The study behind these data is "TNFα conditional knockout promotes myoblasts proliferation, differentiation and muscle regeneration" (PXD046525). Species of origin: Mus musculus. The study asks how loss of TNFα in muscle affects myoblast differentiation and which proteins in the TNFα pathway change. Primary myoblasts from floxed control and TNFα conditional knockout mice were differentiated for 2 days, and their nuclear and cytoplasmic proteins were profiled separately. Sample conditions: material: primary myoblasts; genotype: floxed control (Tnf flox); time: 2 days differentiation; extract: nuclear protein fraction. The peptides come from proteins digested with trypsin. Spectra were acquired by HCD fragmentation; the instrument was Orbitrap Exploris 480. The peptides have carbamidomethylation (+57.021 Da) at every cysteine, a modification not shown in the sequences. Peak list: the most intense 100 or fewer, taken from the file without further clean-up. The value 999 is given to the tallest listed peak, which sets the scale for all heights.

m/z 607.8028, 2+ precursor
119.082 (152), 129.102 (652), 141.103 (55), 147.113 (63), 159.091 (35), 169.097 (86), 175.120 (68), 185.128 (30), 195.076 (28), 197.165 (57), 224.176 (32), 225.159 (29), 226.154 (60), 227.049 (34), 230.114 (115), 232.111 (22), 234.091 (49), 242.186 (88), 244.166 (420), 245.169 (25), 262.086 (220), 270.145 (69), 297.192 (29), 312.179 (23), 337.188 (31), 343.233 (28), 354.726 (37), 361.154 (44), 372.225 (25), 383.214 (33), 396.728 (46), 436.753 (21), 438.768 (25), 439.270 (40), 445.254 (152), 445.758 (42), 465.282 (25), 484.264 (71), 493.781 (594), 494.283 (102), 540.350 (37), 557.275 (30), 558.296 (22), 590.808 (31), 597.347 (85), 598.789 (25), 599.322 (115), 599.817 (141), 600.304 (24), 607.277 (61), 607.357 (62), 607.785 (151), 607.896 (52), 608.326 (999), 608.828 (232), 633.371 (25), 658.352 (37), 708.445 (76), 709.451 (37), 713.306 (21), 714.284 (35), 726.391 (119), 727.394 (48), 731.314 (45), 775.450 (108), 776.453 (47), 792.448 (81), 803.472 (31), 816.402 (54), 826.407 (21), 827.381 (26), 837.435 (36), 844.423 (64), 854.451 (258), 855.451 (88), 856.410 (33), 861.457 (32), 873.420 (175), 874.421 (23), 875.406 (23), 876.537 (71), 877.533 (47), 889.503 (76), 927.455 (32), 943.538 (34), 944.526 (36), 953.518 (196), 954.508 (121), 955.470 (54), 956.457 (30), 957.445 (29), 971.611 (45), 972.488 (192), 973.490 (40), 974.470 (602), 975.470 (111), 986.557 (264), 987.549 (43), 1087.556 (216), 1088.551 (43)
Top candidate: TCVQEITAHR [confident]
Mods: only the fixed ones
Calculated mass: 1213.5874 Da
Assignments:
175.120  y1
234.091  a2
262.086  b2
312.179  y2
361.154  b3
383.214  y3
484.264  y4
557.275  y9++
597.347  y5
726.391  y6
727.394  y6 isotope
854.451  y7
855.451  y7 isotope
953.518  y8